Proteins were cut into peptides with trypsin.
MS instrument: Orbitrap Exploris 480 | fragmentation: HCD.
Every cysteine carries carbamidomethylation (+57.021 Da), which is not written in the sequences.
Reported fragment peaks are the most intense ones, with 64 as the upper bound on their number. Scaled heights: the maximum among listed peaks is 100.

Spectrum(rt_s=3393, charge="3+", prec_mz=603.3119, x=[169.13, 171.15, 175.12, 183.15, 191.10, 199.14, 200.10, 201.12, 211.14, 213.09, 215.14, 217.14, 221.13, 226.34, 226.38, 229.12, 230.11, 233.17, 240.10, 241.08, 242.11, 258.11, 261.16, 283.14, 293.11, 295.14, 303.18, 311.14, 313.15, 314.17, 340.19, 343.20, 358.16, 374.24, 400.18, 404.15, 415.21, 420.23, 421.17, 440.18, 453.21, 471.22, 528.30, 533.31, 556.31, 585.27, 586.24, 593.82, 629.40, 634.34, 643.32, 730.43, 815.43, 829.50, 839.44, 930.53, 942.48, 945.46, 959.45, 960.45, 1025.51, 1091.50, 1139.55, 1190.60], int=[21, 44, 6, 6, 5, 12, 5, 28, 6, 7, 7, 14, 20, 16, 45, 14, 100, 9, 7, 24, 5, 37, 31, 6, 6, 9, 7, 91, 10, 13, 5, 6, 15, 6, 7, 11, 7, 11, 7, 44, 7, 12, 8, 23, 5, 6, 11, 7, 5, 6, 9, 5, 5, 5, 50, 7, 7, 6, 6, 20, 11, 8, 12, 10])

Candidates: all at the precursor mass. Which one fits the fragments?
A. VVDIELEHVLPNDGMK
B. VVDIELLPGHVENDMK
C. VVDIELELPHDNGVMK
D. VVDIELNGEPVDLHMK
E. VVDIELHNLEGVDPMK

D fits best.

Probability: 99%
Labelled peaks:
839.44	y7
171.15	a2
314.17	b3
1139.55	y10
199.14	b2
420.23	y7^2
1025.51	y9
643.32	y5
528.30	y4
415.21	y3